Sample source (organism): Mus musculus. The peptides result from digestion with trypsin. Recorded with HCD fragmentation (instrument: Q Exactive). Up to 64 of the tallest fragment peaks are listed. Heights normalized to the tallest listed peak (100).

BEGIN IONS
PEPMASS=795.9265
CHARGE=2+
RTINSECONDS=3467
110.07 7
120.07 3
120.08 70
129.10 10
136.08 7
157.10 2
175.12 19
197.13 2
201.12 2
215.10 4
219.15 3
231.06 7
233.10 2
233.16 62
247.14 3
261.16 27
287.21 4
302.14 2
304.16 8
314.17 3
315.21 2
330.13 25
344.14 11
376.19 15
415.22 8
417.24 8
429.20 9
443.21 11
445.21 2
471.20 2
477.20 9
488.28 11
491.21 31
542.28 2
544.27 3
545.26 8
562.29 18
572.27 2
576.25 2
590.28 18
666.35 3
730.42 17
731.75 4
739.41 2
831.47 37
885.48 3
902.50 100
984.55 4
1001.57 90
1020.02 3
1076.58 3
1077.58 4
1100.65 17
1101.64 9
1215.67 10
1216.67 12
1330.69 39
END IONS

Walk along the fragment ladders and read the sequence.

With m/z 795.9265 and charge 2+, the precursor has a neutral mass of 1589.838 Da.

With water plus a proton (19.018) as the starting point, the y ladder from the C-terminus reads:
y1 175.12: +156.10 = R
y2 304.16: +129.04 = E
y3 417.24: +113.08 = L/I
y4 488.28: +71.04 = A
y(n) 730.42: +242.14 = maybe E + L/I, or K + N; order not shown
y(n) 831.47: +101.05 = T
y(n) 902.50: +71.03 = A
y(n) 1001.57: +99.07 = V
y(n) 1100.65: +99.08 = V
y(n) 1215.67: +115.02 = D
y(n) 1330.69: +115.02 = D
From the last y ion to the intact peptide (MH+): 260.16 = maybe F + L/I; order not shown

b ladder (N-terminus first), start = proton (1.007):
b2 261.16: +260.15 = maybe F + L/I; order not shown
b3 376.19: +115.03 = D
b4 491.21: +115.02 = D
b5 590.28: +99.07 = V

Reading, N- to C-terminus: (260.15 Da)DDVVAT(242.14 Da)ALER (unresolved stretches are given as masses). I and L are not distinguished.

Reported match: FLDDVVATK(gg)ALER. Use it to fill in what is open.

260.15 = FL (calculated 260.152)
242.14 = K(gg) (calculated 242.138)
Total: 1589.841 Da calculated, 1589.838 Da from the precursor.

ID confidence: 99%
Fragment annotation:
ion	m/z
y1	175.12
y2	304.16
y3	417.24
y4	488.28
y5	730.42
y6	831.47
y7	902.50
y8	1001.57
y9	1100.65
y10	1215.67
y11	1330.69
b2	261.16
b3	376.19
b4	491.21
b5	590.28
y7-NH3	885.48
y8-NH3	984.55
b5-H2O	572.27
a2	233.16
a5	562.29
internal DV	215.10
internal DD	231.06
internal DVV	314.17
internal DDV	330.13
internal LDD	344.14
internal DDVV	429.20
internal LDDV	443.21
imm. F	120.08
y10 isotope	1216.67